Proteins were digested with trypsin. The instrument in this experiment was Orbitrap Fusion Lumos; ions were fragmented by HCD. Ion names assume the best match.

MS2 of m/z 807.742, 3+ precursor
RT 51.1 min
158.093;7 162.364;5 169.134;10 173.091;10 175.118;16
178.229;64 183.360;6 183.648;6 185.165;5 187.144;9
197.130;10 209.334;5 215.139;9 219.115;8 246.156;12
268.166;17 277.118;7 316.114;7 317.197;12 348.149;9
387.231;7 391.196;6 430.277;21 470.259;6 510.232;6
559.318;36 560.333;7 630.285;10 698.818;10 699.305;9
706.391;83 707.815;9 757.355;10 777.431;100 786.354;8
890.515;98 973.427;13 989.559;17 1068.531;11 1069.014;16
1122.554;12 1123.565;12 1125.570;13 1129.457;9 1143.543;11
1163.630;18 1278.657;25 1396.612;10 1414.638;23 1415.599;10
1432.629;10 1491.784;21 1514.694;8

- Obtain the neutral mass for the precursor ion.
  2420.204 Da, where the mass equals 3 times (m/z − 1.00728).

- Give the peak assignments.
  [(175.118, "y1 +R"), (246.156, "y2 +A"), (317.197, "y3 +A"), (430.277, "y4 +I"), (559.318, "y5 +E"), (706.391, "y6 +F"), (777.431, "y7 +A"), (890.515, "y8 +L"), (989.559, "y9 +V"), (1163.630, "y11 +SS"), (1278.657, "y12 +D"), (1491.784, "y14 +NV"), (1068.531, "y20^2+"), (173.091, "b2 +AT"), (387.231, "b4 +LT"), (1143.543, "b11"), (1432.629, "b14 +DSS"), (158.093, "y1-17"), (268.166, "b3-18"), (1414.638, "b14-18"), (1415.599, "b14-17"), (707.815, "b14-18^2+"), (1514.694, "b15-17"), (757.355, "b15-18^2+"), (187.144, "int(TL-28)"), (197.130, "int(TL-18)"), (215.139, "int(TL)"), (219.115, "int(AF)"), (277.118, "int(FE)")]

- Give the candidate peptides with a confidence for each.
  1. ATLTDGAYHNVDSSVLAFEIAAR, near certain, 99%